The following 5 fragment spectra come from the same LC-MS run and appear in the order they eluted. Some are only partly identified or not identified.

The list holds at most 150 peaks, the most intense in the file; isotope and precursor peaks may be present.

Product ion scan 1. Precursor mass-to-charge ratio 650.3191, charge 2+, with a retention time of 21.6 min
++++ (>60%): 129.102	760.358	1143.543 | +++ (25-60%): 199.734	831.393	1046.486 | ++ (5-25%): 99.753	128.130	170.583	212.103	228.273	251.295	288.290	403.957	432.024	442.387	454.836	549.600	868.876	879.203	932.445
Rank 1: unknown

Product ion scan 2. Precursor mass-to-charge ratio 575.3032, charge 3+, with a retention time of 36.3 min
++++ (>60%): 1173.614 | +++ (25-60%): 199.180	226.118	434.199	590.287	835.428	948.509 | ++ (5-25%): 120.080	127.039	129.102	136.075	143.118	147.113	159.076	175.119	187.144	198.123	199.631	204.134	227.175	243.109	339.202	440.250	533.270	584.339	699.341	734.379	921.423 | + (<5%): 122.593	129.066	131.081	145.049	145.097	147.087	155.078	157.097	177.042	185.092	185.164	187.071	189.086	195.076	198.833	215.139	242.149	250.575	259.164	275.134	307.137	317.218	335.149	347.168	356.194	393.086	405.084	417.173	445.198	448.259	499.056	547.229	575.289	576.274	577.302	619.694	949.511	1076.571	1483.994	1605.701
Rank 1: no peptide assigned

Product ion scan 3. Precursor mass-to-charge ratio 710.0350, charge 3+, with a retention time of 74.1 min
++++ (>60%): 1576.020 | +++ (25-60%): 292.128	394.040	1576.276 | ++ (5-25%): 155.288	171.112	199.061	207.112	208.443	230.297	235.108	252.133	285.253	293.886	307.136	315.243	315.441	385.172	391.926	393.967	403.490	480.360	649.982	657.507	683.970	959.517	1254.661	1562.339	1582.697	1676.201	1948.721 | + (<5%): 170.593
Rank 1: AYGVPTADVFQTVDLFEKK - 0.60
Annotated peaks: y10 at 1254.661, b2 at 235.108, b3 at 292.128, a2 at 207.112

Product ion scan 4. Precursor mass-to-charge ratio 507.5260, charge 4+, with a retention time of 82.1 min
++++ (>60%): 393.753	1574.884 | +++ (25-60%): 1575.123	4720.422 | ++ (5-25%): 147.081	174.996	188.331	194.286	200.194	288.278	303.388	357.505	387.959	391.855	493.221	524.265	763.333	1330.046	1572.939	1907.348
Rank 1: not identified

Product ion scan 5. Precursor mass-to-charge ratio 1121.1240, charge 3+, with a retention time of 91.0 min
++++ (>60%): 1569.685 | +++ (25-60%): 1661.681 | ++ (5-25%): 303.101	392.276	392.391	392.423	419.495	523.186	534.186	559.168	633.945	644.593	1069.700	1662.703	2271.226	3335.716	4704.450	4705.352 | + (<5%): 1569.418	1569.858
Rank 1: [+42.0106]-MEYGYTVYPDEYFPSVQEEEEEEWDR - 0.60
Annotated peaks: y13 at 1661.681, b2 at 303.101, b4 at 523.186

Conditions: Derived from Schistosoma mansoni. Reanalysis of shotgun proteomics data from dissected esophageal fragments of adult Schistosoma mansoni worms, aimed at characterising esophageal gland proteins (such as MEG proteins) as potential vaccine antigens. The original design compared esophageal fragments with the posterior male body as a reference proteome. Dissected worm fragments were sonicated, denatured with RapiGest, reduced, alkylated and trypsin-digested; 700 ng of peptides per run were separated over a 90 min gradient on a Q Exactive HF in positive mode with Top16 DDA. Protein cleavage by trypsin. MS used: Q Exactive HF.